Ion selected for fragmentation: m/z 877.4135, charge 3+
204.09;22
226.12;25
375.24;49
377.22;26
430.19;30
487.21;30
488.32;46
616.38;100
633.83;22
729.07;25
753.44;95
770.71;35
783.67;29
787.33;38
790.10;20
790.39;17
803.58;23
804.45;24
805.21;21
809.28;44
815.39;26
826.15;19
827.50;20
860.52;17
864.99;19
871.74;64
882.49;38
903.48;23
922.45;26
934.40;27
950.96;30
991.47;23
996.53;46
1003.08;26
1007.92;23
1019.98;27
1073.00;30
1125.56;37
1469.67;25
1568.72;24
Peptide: [Carbamidomethyl]-ADKDYHFKVDNDENEHQLSLR - more likely than not, 70%; alternatively something unlisted - less likely, 30%
Peak annotations: [(375.24, "y3"), (377.22, "y6^2+"), (487.21, "b4"), (488.32, "y4"), (616.38, "y5"), (753.44, "y6"), (787.33, "b6"), (871.74, "precursor-NH3^3+"), (882.49, "y7"), (922.45, "y15^2+"), (934.40, "b7"), (996.53, "y8"), (1007.92, "b16^2+"), (1125.56, "y9"), (1469.67, "y12"), (1568.72, "y13")]

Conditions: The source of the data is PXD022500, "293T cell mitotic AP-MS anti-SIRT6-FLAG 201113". Source species: Homo sapiens. The sample: strain: HEK293T; material: cells; treatment: paclitaxel (mitotic arrest); time: mitosis; medium: DMEM with 10% fetal bovine serum; extract: anti-FLAG immunoprecipitation, in-gel digest. Proteins were subjected to digestion with trypsin. Run on Q Exactive HF, fragmented with HCD.